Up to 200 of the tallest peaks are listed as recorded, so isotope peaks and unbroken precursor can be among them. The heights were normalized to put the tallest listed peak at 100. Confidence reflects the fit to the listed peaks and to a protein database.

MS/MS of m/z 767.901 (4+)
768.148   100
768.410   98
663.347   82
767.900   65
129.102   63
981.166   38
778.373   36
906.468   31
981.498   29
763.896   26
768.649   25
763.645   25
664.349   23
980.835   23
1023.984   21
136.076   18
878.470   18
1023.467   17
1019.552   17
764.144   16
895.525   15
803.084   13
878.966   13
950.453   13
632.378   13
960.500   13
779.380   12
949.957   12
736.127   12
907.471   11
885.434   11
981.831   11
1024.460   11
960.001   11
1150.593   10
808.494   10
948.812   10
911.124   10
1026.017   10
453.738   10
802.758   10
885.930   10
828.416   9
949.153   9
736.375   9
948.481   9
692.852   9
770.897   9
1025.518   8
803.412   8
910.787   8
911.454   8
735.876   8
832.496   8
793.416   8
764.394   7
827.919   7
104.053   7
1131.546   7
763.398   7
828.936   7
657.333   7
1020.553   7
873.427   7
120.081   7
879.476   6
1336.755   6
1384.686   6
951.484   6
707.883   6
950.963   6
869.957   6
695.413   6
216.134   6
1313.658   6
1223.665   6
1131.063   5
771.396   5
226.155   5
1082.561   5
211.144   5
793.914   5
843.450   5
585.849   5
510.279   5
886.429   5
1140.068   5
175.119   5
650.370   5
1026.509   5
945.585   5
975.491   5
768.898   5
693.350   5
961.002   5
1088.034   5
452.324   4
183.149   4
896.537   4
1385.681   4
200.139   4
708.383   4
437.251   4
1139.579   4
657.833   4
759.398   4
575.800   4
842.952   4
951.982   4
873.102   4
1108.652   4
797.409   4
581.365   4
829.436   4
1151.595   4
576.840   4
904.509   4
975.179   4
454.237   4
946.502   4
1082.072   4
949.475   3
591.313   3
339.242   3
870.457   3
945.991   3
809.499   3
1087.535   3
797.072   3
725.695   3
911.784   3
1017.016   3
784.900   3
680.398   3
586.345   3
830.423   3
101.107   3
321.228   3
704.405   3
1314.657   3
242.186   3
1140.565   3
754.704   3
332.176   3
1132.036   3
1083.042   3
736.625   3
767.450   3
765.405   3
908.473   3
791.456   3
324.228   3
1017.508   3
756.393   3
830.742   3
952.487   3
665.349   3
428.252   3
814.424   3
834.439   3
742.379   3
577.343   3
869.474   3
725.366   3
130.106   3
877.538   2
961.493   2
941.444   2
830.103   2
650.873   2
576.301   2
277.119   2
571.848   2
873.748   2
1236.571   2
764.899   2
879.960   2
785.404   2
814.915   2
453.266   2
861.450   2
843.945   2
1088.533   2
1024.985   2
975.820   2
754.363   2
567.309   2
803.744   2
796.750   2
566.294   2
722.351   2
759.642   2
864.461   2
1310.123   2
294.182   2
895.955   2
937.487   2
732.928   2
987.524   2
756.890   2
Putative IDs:
1) KPLLENLSKFEDNGVAYMIKDPEVYR (confidence 0.99)
Formula: C139H218N34O42S
Matched intensity: 70%
Organism: Cellulophaga lytica
Neutral mass: 3067.575 Da
Fragment ions: y1 175.119 | y3 437.251 | y4 566.294 | y5 663.347 | y5 2+ 332.176 | y6 778.373 | y7 906.468 | y7 2+ 453.738 | y8 1019.552 | y8 2+ 510.279 | y9 1150.593 | y9 2+ 575.800 | y10 1313.658 | y10 2+ 657.333 | y11 1384.686 | y11 2+ 692.852 | y12 2+ 742.379 | y13 2+ 770.897 | y14 2+ 827.919 | y15 2+ 885.434 | y16 2+ 949.957 | y18 2+ 1087.535 | y18 3+ 725.366 | y19 3+ 754.363 | y23 3+ 910.787 | y24 3+ 948.481 | y25 3+ 980.835 | y25 4+ 735.876 | b2 226.155 | b3 339.242 | b4 452.324 | b5 581.365 | b6 695.413 | b7 808.494 | b8 895.525 | b10 2+ 585.849 | b11 2+ 650.370 | b12 2+ 707.883 | b14 2+ 793.416 | b15 2+ 842.952 | b16 2+ 878.470 | b17 2+ 960.001 | b18 2+ 1025.518 | b19 2+ 1082.072 | b21 3+ 802.758 | y16-NH3 2+ 941.444 | b3-H2O 321.228 | b10-H2O 2+ 576.840 | b13-NH3 2+ 756.393 | b14-NH3 2+ 784.900 | b15-NH3 2+ 834.439 | b16-NH3 2+ 869.957 | b17-NH3 2+ 951.484 | b18-NH3 2+ 1017.016 | a1 101.107 | precursor-H2O 4+ 763.398 | precursor-NH3 4+ 763.645 | precursor 4+ 767.900 | internal-PL-CO 183.149 | internal-PL 211.144 | internal-SK 216.134 | internal-IK 242.186 | internal-FE 277.119 | internal-PLL 324.228 | internal-PLLENL 680.398 | immonium M 104.053 | immonium F 120.081 | immonium Y 136.076 | y7 2+ M+1 454.237 | y9 2+ M+1 576.301 | b10-H2O 2+ M+1 577.343 | b11 2+ M+1 650.873 | y10 2+ M+1 657.833 | y5 M+1 664.349 | y5 M+2 665.349 | y11 2+ M+1 693.350 | b12 2+ M+1 708.383 | y18 3+ M+1 725.695 | y25 4+ M+1 736.127 | y25 4+ M+2 736.375 | y25 4+ M+3 736.625 | y19 3+ M+1 754.704 | b13-NH3 2+ M+1 756.890 | precursor-NH3 4+ M+1 763.896 | precursor-NH3 4+ M+2 764.144 | precursor-NH3 4+ M+3 764.394 | precursor 4+ M+1 768.148 | y13 2+ M+1 771.396 | y6 M+1 779.380 | b14-NH3 2+ M+1 785.404 | b14 2+ M+1 793.914 | b7 M+1 809.499 | y14 2+ M+1 828.416 | b15 2+ M+1 843.450 | b15 2+ M+2 843.945 | b16-NH3 2+ M+1 870.457 | b16 2+ M+1 878.966 | y15 2+ M+1 885.930 | y15 2+ M+2 886.429 | y7 M+1 907.471 | y7 M+2 908.473 | y23 3+ M+1 911.124 | y23 3+ M+2 911.454 | y23 3+ M+3 911.784 | y24 3+ M+1 948.812 | y24 3+ M+2 949.153 | y16 2+ M+1 950.453 | y16 2+ M+2 950.963 | b17-NH3 2+ M+1 951.982 | b17-NH3 2+ M+2 952.487 | b17 2+ M+1 960.500 | b17 2+ M+2 961.002 | y25 3+ M+1 981.166 | y25 3+ M+2 981.498 | y25 3+ M+3 981.831 | y8 M+1 1020.553 | b18 2+ M+1 1026.017 | y18 2+ M+1 1088.034 | y18 2+ M+2 1088.533 | y9 M+1 1151.595 | y10 M+1 1314.657 | y11 M+1 1385.681
Likely also present: AKLDYISIPIQFK, 2+, precursor 768.45. Ions: b2 200.139 | y2 294.182 | b4 428.252 | b5 591.313 | y5 632.378 | y7 832.496 | b8 904.509 | y8 945.585 | y10 1223.665 | y11 1336.755

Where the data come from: Organisms in this study: Cellulophaga lytica and Pseudosulfitobacter pseudonitzschiae. Experimental condition: material: cells from agar colonies; medium: RMAR agar (1.2% agar). Proteins were cut into peptides with trypsin. The peptide ions were fragmented by HCD; the mass spectrometer was Orbitrap Exploris 480.